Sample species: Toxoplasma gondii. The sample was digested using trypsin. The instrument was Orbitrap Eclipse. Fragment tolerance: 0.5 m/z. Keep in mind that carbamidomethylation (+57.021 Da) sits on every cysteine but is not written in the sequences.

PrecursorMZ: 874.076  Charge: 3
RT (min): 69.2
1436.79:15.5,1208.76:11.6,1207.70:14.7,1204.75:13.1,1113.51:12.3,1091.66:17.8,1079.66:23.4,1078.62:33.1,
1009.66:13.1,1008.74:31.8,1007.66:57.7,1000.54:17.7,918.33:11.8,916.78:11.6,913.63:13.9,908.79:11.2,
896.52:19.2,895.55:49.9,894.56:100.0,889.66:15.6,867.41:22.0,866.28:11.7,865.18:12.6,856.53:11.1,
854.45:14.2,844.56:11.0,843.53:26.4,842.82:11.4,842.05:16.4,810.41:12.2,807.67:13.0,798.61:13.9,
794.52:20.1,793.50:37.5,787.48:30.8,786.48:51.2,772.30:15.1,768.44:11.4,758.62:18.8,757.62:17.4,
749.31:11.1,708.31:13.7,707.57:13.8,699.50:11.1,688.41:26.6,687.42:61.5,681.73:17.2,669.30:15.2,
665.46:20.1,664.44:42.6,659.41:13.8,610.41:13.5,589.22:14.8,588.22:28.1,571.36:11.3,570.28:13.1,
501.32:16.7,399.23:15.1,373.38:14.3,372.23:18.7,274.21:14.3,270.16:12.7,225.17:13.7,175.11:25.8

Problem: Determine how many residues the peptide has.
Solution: Residue count: 24.

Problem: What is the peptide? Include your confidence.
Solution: SHFSEVVGPDEGGDEALTEYQVVR
Match probability: 0.99

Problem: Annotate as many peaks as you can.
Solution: 175.11: y1 | 274.21: y2 | 373.38: y3 | 501.32: y4 | 664.44: y5 | 793.50: y6 | 894.56: y7 | 1007.66: y8 | 1078.62: y9 | 1207.70: y10 | 1436.79: y13 | 889.66: y16(2+) | 918.33: y17(2+) | 225.17: b2 | 372.23: b3 | 588.22: b5 | 687.42: b6 | 786.48: b7 | 843.53: b8 | 707.57: b14(2+) | 807.67: b16(2+) | 570.28: b5-H2O | 669.30: b6-H2O | 768.44: b7-H2O | 798.61: b16-H2O(2+) | 659.41: a6 | 665.46: y5 iso1 | 688.41: b6 iso1 | 787.48: b7 iso1 | 794.52: y6 iso1 | 844.56: b8 iso1 | 895.55: y7 iso1 | 1008.74: y8 iso1 | 1079.66: y9 iso1 | 1208.76: y10 iso1